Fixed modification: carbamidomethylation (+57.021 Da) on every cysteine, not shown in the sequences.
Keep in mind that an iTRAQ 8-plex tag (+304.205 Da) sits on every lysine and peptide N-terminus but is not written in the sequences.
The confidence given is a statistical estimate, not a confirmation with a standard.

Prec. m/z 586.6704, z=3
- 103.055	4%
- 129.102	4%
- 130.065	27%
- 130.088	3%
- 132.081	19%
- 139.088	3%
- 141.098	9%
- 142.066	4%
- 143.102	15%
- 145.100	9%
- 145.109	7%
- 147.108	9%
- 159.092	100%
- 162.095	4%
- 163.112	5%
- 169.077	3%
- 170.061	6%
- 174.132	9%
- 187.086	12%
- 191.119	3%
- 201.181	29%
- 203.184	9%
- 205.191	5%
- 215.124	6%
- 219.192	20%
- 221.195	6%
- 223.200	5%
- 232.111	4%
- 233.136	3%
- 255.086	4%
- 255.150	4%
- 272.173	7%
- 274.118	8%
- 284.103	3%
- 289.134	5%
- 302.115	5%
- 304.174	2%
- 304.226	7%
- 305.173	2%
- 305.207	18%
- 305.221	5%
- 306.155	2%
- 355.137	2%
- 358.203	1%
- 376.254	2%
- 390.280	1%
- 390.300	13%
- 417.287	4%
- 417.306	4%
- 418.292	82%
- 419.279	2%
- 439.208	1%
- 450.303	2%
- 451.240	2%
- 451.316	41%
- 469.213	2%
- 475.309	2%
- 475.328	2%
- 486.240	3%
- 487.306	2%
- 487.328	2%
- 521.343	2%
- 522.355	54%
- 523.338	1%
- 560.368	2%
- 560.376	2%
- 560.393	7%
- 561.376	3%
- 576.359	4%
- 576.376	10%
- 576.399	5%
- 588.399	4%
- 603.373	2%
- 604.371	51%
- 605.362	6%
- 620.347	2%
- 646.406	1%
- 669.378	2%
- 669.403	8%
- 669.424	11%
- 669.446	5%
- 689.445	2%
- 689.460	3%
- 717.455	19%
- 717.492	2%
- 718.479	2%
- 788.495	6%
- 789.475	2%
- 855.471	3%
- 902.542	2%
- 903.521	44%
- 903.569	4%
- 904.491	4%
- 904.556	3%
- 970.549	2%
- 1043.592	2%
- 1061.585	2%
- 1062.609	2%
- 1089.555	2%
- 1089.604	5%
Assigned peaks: 159.092 Imm-W; 274.118 int(DW-CO); 302.115 int(DW); 390.300 a(1)+; 418.292 b(1)+; 451.316 y(1)+; 522.355 y(2)+; 576.376 a(2)+; 604.371 b(2)+; 669.424 y(3)+; 689.460 a(3)+; 717.455 b(3)+; 788.495 b(4)+; 903.521 b(5)+; 970.549 y(5)+; 1089.604 b(6)+
Peptide: IWIADWFAK [high, 99%]
Mods: only the fixed ones
Precursor mass error: -13.2 ppm
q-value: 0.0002
Protein match: tyrosine--tRNA ligase (Ahy_A02g005636, A0A445E7G1)
Taxon: Arachis hypogaea
Stretches of unproven order: none

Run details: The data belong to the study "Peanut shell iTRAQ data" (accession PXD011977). The sample analysed here came from Arachis hypogaea. Experimental condition: run type: fraction series; material: shell; extract: high-pH reversed-phase peptide fraction; itraq channels: mixed treatment conditions. Digest: trypsin. The spectra were recorded on TripleTOF 5600.